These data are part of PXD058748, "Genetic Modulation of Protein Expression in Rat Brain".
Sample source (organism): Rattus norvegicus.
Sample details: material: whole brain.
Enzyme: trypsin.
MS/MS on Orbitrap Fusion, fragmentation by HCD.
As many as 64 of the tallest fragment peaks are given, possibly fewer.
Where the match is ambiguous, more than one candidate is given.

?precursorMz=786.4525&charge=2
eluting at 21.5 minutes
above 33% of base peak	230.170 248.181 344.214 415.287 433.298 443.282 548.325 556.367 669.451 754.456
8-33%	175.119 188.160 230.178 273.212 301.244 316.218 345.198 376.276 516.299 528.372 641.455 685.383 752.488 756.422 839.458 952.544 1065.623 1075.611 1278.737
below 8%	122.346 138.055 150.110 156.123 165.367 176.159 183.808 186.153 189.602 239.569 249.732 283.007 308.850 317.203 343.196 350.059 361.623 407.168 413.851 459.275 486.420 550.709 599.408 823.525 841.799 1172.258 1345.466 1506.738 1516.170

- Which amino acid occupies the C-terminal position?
  Lysine, symbol K.

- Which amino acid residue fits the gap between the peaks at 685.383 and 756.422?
  The peaks are 71.039 apart, matching alanine (A) with residue mass 71.037.

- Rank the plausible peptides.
  [+229.1629]-NVILM[+15.9949]AHDGK[+229.1629], 0.99

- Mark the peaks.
  376.276  y1
433.298  y2
548.325  y3
685.383  y4
756.422  y5
344.214  b1
443.282  b2
556.367  b3
669.451  b4
839.458  y6-CH4SO
952.544  y7-CH4SO
1065.623  y8-CH4SO
752.488  b5-CH4SO
823.525  b6-CH4SO
1075.611  b8-CH4SO
316.218  a1
415.287  a2
528.372  a3
641.455  a4
754.456  precursor-CH4SO++
230.170  tag ion